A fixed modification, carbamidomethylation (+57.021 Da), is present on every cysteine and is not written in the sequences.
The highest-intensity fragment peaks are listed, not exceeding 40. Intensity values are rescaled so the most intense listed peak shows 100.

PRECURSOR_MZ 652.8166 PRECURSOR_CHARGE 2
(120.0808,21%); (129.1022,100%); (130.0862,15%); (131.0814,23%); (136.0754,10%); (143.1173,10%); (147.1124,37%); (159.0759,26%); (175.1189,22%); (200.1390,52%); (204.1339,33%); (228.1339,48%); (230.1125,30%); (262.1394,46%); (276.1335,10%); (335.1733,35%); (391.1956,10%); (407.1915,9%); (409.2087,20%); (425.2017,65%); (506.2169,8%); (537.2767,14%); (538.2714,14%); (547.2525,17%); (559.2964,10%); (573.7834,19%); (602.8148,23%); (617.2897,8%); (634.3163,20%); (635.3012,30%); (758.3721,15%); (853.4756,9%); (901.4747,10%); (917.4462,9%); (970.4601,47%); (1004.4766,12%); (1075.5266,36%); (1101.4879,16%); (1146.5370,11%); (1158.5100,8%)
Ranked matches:
- SAAASDRVPDMGK, 99%
Mods: none; Formula: C52H89N17O20S; Theoretical neutral mass: 1303.6190 Da; Error: -0.3 ppm; Explained intensity: 53%; Cleavages seen: 8 of 12; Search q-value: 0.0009; Organism: Marchantia polymorpha; Observed mass: 1303.619 Da; Specificity: one end was not made by the enzyme; Order not fixed by the main ion series: S1-A2, D6-V8, P9-D10
Peak identities: y1 at 147.1124 | y2 at 204.1339 | y3 at 335.1733 | y5 at 547.2525 | y8 at 917.4462 | y9 at 1004.4766 | y10 at 1075.5266 | y10(2+) at 538.2714 | y11 at 1146.5370 | y11(2+) at 573.7834 | b2 at 159.0759 | b3 at 230.1125 | b8 at 758.3721 | b10 at 970.4601 | b11 at 1101.4879 | b12 at 1158.5100 | y1-H2O at 129.1022 | y1-NH3 at 130.0862 | a2 at 131.0814

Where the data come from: The specimen is from Marchantia polymorpha. Sample conditions: run type: fraction series; material: thallus with rhizoids; pooled conditions: Tak-1, Tak-2, Mpfer-1, Mpmri-1; extract: strong cation exchange fractionation; fraction: SCX fraction 7. Proteolytic enzyme: trypsin. Mass spectrometer: Q Exactive Plus. Fragmentation method: HCD.